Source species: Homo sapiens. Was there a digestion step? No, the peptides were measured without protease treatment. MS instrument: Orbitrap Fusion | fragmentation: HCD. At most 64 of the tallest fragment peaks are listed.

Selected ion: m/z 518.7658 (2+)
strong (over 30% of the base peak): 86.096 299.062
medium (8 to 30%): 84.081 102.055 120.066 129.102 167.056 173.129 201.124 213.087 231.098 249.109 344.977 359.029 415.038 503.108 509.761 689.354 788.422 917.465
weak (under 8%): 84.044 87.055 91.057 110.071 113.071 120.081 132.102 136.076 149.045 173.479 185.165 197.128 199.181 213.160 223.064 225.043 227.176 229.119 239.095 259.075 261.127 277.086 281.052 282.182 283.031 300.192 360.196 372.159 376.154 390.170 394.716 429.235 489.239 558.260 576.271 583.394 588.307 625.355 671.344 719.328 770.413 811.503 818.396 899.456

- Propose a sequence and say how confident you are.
  SLVEM[+15.9949]LVET (prob. 0.99)

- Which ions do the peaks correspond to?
  84.044	immonium E-H2O
86.096	immonium L/I
102.055	y1-H2O
120.066	y1
173.129	a2
185.165	internal LV-CO
201.124	b2
213.160	internal LV
229.119	internal VE
231.098	y2-H2O
249.109	y2
259.075	internal EM[+15.9949]-H2O
261.127	internal M[+15.9949]L
277.086	internal EM[+15.9949]
282.182	b3-H2O
300.192	b3
360.196	internal M[+15.9949]LV
372.159	internal EM[+15.9949]L-H2O
376.154	internal VEM[+15.9949]
390.170	internal EM[+15.9949]L
429.235	b4
489.239	internal LVEM[+15.9949]
509.761	precursor-H2O(2+)
558.260	b5-H2O
576.271	b5
625.355	b6-CH4SO
671.344	b6-H2O
689.354	b6
719.328	y6-H2O
770.413	b7-H2O
788.422	b7
818.396	y7-H2O
899.456	b8-H2O
917.465	b8